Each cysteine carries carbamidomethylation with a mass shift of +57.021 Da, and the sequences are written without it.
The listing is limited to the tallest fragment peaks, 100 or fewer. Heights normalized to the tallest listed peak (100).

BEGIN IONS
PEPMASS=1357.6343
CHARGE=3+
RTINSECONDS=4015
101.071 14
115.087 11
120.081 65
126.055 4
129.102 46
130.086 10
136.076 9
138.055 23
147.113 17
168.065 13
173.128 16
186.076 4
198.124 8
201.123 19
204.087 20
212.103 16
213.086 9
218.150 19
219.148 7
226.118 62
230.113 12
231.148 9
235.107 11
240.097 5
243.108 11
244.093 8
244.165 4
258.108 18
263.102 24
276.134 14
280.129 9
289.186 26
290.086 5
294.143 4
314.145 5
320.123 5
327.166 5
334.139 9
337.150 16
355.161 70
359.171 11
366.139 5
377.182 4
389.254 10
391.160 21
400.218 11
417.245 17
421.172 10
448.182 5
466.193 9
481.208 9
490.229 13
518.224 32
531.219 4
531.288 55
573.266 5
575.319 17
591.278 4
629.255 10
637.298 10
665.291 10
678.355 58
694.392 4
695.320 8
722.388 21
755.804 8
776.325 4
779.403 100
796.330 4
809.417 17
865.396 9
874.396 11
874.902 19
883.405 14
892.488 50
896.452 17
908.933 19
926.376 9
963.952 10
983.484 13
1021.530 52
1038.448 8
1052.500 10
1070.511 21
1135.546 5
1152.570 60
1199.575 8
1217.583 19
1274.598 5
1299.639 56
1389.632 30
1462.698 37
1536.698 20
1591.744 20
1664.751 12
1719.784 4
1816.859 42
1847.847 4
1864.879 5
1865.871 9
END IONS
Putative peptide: KIFGEFSSSSFGDFQTVFDQPQEYFMELTFNQAAK
How sure: high, 99%
Modifications: none
Molecular formula: C188H264N42O58S
Calculated monoisotopic mass: 4069.8720 Da
Precursor mass error: +2.2 ppm
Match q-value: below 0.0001
Measured neutral mass: 4069.881 Da
Order taken from the database: K1-F3, G4-E5, F18-Q20, P21-Q22
Assigned peaks: 101.071 is imm(Q) | 120.081 is imm(F) | 129.102 is y1-H2O | 130.086 is y1-NH3 | 136.076 is imm(Y) | 147.113 is y1 | 198.124 is internal QP-CO | 201.123 is y2-NH3 | 212.103 is internal QT-H2O | 218.150 is y2 | 226.118 is internal QP | 230.113 is internal QT | 235.107 is internal FS | 240.097 is internal QE-H2O | 243.108 is internal NQ | 244.093 is internal DQ | 258.108 is internal QE | 263.102 is internal DF | 276.134 is internal FQ | 289.186 is y3 | 314.145 is internal NQA | 320.123 is internal FGD | 334.139 is internal FGE | 337.150 is internal PQE-H2O | 355.161 is internal PQE | 359.171 is internal FQT-H2O | 377.182 is internal FQT | 389.254 is b3 | 391.160 is internal DFQ | 400.218 is y4-NH3 | 417.245 is y4 | 421.172 is internal QEY | 448.182 is internal GDFQ | 481.208 is internal FGEF | 490.229 is internal VFDQ | 518.224 is internal PQEY | 531.288 is y5 | 575.319 is b5 | 665.291 is internal PQEYF | 678.355 is y6 | 694.392 is a6 | 695.320 is b13 2+ | 722.388 is b6 | 779.403 is y7 | 796.330 is internal PQEYFM | 809.417 is b7 | 874.396 is b16-H2O 2+ | 874.902 is b16-H2O 2+ 13C | 883.405 is b16 2+ | 892.488 is y8 | 896.452 is b8 | 908.933 is y15 2+ | 963.952 is y16-H2O 2+ | 983.484 is b9 | 1021.530 is y9 | 1052.500 is b10-H2O | 1070.511 is b10 | 1135.546 is y10-NH3 | 1152.570 is y10 | 1199.575 is b11-H2O | 1217.583 is b11 | 1274.598 is b12 | 1299.639 is y11 | 1389.632 is b13 | 1462.698 is y12 | 1536.698 is b14 | 1591.744 is y13 | 1664.751 is b15 | 1816.859 is y15 | 1847.847 is b17-NH3 | 1864.879 is b17 | 1865.871 is b17 13C

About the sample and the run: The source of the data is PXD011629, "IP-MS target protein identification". Monoclonal antibodies were used to immunoprecipitate their target proteins from cell culture extracts, maize or zebrafish tissue lysates. The specific bands, identified by comparison with a negative antibody control on SDS-PAGE and Western blot, were excised and analysed by LC-MS/MS to identify the antigen. Protease used: trypsin. Ions fragmented via HCD.